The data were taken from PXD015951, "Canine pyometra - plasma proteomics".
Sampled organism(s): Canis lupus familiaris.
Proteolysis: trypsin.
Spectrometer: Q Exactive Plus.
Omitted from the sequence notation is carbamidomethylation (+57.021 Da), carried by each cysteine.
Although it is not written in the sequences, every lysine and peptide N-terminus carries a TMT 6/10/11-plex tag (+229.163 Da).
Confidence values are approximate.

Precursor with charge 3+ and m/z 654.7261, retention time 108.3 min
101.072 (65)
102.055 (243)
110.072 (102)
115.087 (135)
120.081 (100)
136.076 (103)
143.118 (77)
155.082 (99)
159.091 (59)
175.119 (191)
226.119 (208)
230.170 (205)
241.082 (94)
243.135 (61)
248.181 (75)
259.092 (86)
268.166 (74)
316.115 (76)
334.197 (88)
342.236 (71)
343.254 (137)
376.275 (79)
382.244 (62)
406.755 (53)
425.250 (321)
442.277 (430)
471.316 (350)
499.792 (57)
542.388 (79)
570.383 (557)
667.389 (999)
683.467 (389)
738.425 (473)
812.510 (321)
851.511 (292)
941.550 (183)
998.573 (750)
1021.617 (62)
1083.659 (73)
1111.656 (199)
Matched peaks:
y1	175.119
y4	442.277
y6	667.389
y6^2	334.197
y7	738.425
y8	851.511
y10	1021.617
b1	343.254
b2	471.316
b3	570.383
b4	683.467
b5	812.510
b6	941.550
b7	998.573
b8	1111.656
y4-NH3	425.250
a3	542.388
a8	1083.659
internal-PG	155.082
internal-PQ	226.119
internal-EE-H2O	241.082
internal-LE	243.135
internal-EE	259.092
internal-PGL	268.166
internal-EEG	316.115
imm Q	101.072
imm E	102.055
tag ion	230.170
Best hit: LQVLEEGLLAPQPGLR, probability 99%
Formula: C86[13C]4H153N22[15N]O25
Monoisotopic mass: 1961.1513 Da
Error: +2.7 ppm
Bonds covered: 12 of 15
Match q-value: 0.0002